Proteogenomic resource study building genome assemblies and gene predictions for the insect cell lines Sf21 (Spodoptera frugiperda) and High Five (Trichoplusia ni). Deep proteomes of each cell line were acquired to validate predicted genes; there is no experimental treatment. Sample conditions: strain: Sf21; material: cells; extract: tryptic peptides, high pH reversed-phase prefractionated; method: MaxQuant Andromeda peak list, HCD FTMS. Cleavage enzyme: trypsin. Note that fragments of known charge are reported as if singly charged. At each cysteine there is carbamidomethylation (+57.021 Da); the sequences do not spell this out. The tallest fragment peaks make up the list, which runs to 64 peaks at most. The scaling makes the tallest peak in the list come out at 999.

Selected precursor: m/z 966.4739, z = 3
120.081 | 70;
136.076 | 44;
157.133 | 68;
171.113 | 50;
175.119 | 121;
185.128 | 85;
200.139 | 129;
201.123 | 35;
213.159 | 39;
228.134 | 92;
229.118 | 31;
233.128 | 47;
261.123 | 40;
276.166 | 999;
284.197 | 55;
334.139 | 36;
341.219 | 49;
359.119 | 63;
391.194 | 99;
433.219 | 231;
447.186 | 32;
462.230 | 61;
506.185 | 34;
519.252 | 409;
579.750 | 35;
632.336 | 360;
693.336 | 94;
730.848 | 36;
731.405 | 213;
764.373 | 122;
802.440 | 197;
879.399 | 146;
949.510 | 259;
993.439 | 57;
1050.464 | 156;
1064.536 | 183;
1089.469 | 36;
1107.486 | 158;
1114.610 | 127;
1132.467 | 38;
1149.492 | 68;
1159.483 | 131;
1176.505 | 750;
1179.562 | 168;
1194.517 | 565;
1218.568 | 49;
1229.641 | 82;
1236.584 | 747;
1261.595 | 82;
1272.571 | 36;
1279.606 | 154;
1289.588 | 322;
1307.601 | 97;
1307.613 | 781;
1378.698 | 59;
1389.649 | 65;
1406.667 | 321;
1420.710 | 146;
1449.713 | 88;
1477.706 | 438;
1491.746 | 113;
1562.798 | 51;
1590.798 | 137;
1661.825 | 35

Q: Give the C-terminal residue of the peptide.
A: It is arginine (R).

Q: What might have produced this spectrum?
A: RFEPYADNGGSIVAIAGDDFAVIGADTR (confidence 99%)

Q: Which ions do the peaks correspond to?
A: 276.166 -> y2, 1307.613 -> y13, 1176.505 -> b11-H2O, 1236.584 -> y12, 1194.517 -> b11, 1477.706 -> b14, 519.252 -> y5, 632.336 -> y6, 1289.588 -> b12-H2O, 1406.667 -> b13, 949.510 -> y9, 433.219 -> b3, 731.405 -> y7, 802.440 -> y8, 1064.536 -> y10, 1179.562 -> y11, 1107.486 -> b10, 1050.464 -> b9, 1279.606 -> a12, 1420.710 -> y14, 879.399 -> b7, 1590.798 -> b15, 764.373 -> b6, 175.119 -> y1, 1491.746 -> y15, 391.194 -> y3, 1307.601 -> b12, 693.336 -> b5, 1449.713 -> a14, 185.128 -> int. AI, 120.081 -> immonium F, 157.133 -> int. AI-CO, 1389.649 -> b13-NH3, 359.119 -> int. AGDD, 462.230 -> y4, 993.439 -> b8, 284.197 -> int. IVA, 1562.798 -> a15, 171.113 -> int. VA, 1218.568 -> y12-H2O, 341.219 -> int. AVIG, 233.128 -> int. PY-CO, 136.076 -> immonium Y, 261.123 -> int. PY, 213.159 -> int. IV, 730.848 -> b14-NH3++, 1089.469 -> b10-H2O, 334.139 -> int. DFA, 201.123 -> int. SI, 1661.825 -> b16, 447.186 -> int. PYAD

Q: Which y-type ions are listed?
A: y1, y2, y3, y4, y5, y6, y7, y8, y9, y10, y11, y12, y13, y14 and y15.

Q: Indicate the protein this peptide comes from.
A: Proteasome subunit beta type-1 (LOC118265820, A0A2H1W3L5, Spodoptera frugiperda), residues 20 to 47.

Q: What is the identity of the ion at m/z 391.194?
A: The signal at m/z 391.194 is annotated y3: the last 3 residues (DTR), charge 1+.